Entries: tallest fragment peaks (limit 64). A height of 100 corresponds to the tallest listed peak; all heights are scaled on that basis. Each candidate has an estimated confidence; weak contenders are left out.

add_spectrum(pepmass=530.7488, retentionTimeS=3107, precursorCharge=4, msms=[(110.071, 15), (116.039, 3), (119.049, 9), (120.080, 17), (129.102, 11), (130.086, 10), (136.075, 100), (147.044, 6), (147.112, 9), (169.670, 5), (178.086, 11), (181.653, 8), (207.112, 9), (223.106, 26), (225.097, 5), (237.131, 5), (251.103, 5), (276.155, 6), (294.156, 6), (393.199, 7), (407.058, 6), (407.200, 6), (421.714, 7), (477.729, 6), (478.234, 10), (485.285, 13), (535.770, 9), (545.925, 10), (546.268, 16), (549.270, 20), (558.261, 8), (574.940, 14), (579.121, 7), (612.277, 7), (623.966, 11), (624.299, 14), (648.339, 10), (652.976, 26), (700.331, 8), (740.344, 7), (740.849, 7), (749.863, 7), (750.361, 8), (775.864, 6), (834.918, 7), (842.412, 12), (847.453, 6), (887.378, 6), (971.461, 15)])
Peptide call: YSFSHVDDVVEGHVAAMEK (almost certain)
Modified residues: none | Formula: C93H138N24O31S | Bonds covered: 16 of 18 | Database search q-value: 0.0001 | Order not shown by the fragments: D7-V9
What each peak is: 110.071 [H immonium], 120.080 [F immonium], 129.102 [y(1)-H2O], 130.086 [y(1)-NH3], 136.075 [Y immonium], 147.112 [y(1)], 223.106 [a(2)], 225.097 [int(SH)], 251.103 [b(2)], 276.155 [y(2)], 294.156 [int(GHV)], 393.199 [y(7)(2+)], 407.200 [y(3)], 421.714 [y(8)(2+)], 477.729 [y(9)-NH3(2+)], 478.234 [y(4)], 535.770 [y(10)(2+)], 545.925 [y(15)(3+)], 549.270 [y(5)], 574.940 [y(16)(3+)], 623.966 [y(17)(3+)], 624.299 [y(17)(3+) 13C], 648.339 [y(6)], 652.976 [y(18)(3+)], 700.331 [y(13)(2+)], 740.849 [y(14)-H2O(2+)], 749.863 [y(14)(2+)], 750.361 [y(14)(2+) 13C], 842.412 [y(8)], 971.461 [y(9)]

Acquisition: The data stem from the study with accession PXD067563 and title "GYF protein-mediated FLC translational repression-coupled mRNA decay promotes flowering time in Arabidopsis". The sample material stems from Arabidopsis thaliana. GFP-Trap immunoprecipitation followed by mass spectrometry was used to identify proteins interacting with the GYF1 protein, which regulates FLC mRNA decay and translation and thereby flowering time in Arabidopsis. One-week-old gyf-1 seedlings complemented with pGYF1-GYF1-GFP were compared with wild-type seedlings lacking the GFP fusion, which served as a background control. Experimental condition: material: seedlings; time: 1 week old; genotype: wild type; treatment: GFP-Trap pull-down; extract: GFP-Trap immunoprecipitate, on-bead digest. Protease for the digest: trypsin. How were the spectra acquired? On Orbitrap Eclipse, using HCD.